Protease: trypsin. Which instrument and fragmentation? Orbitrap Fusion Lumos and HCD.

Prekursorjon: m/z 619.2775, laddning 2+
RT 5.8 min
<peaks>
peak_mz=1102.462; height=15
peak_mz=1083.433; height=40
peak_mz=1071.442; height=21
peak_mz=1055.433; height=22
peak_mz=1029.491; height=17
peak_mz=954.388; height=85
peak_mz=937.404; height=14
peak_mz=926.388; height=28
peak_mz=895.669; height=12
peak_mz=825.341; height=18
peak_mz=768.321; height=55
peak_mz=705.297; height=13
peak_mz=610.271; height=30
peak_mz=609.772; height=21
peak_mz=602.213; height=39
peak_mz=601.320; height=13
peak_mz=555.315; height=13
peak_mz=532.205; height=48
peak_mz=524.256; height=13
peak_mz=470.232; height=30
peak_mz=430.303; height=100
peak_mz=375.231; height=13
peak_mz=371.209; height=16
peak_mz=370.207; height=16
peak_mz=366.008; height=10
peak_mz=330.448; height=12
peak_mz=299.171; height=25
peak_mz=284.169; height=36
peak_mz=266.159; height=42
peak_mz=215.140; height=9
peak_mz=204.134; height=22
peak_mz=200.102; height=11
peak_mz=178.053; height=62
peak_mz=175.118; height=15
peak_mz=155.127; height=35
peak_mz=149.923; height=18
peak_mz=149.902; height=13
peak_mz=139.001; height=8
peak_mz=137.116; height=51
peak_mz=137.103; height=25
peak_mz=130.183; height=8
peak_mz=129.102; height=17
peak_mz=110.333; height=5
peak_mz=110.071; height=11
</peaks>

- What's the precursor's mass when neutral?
  The m/z less the proton mass (1.00728), all multiplied by 2, is 1236.540 Da.

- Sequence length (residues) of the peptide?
  10 residues in total.

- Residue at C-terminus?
  Lysine, written K.

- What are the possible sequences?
  R[Label:13C(6)15N(4)]PMEEDGEEK[Label:13C(6)15N(2)] (confident, 99%)

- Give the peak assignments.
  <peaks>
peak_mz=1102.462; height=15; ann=?
peak_mz=1083.433; height=40; ann=b_9
peak_mz=1071.442; height=21; ann=y_9
peak_mz=1055.433; height=22; ann=a_9
peak_mz=1029.491; height=17; ann=?
peak_mz=954.388; height=85; ann=b_8
peak_mz=937.404; height=14; ann=?
peak_mz=926.388; height=28; ann=a_8
peak_mz=895.669; height=12; ann=?
peak_mz=825.341; height=18; ann=b_7
peak_mz=768.321; height=55; ann=b_6
peak_mz=705.297; height=13; ann=?
peak_mz=610.271; height=30; ann=precursor-H2O(2+)
peak_mz=609.772; height=21; ann=?
peak_mz=602.213; height=39; ann=int. PMEED
peak_mz=601.320; height=13; ann=?
peak_mz=555.315; height=13; ann=?
peak_mz=532.205; height=48; ann=?
peak_mz=524.256; height=13; ann=b_4
peak_mz=470.232; height=30; ann=y_4
peak_mz=430.303; height=100; ann=?
peak_mz=375.231; height=13; ann=?
peak_mz=371.209; height=16; ann=?
peak_mz=370.207; height=16; ann=?
peak_mz=366.008; height=10; ann=?
peak_mz=330.448; height=12; ann=?
peak_mz=299.171; height=25; ann=?
peak_mz=284.169; height=36; ann=y_2
peak_mz=266.159; height=42; ann=y_2-H2O
peak_mz=215.140; height=9; ann=?
peak_mz=204.134; height=22; ann=?
peak_mz=200.102; height=11; ann=?
peak_mz=178.053; height=62; ann=?
peak_mz=175.118; height=15; ann=?
peak_mz=155.127; height=35; ann=y_1
peak_mz=149.923; height=18; ann=?
peak_mz=149.902; height=13; ann=?
peak_mz=139.001; height=8; ann=?
peak_mz=137.116; height=51; ann=y_1-H2O
peak_mz=137.103; height=25; ann=?
peak_mz=130.183; height=8; ann=?
peak_mz=129.102; height=17; ann=?
peak_mz=110.333; height=5; ann=?
peak_mz=110.071; height=11; ann=?
</peaks>

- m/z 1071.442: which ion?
  Identity of m/z 1071.442: y_9 - the last 9 residues (PMEEDGEEK), charge 1+.

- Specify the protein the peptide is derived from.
  Interleukin enhancer-binding factor 3 (ILF3, Q12906), residues 372 to 381.

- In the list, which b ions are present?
  b4, b6, b7, b8 and b9.